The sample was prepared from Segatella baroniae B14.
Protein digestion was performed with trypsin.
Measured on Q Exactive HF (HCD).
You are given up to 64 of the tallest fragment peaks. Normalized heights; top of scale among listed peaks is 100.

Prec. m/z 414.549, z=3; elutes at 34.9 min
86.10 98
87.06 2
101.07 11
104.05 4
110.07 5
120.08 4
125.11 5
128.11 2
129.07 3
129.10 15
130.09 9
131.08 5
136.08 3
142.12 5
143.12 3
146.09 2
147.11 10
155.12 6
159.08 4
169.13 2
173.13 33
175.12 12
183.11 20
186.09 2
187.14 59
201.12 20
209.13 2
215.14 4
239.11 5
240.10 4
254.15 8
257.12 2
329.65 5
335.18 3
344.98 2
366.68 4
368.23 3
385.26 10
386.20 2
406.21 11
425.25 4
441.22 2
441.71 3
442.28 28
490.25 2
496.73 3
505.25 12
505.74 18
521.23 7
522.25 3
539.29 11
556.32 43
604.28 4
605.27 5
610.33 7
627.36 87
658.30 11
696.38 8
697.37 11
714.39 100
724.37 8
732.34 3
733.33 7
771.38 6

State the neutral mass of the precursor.
Subtract 1.00728 from the m/z and multiply the result by 3: 1240.625 Da.

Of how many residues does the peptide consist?
The peptide has 11 residues.

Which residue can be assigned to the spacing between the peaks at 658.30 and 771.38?
Spacing 113.08 -> leucine or isoleucine (L/I), residue mass 113.08.

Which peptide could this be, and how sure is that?
TIQQIHDAGMK (prob. 0.99)

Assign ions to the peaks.
86.10: Imm-L/I; 101.07: Imm-Q; 104.05: Imm-M; 110.07: Imm-H; 129.10: y1-H2O; 130.09: y1-NH3; 147.11: y1; 187.14: a2; 215.14: b2; 329.65: y6++; 335.18: y3; 386.20: y7++; 406.21: y4; 441.22: y8-H2O++; 441.71: y8-NH3++; 505.25: y9-H2O++; 505.74: y9-NH3++; 658.30: y6; 771.38: y7
Likely co-fragmented peptide: LSANGPIR, 2+, precursor 414.24. Ions: 175.12: y1; 201.12: b2; 385.26: y3; 442.28: y4; 556.32: y5; 627.36: y6; 714.39: y7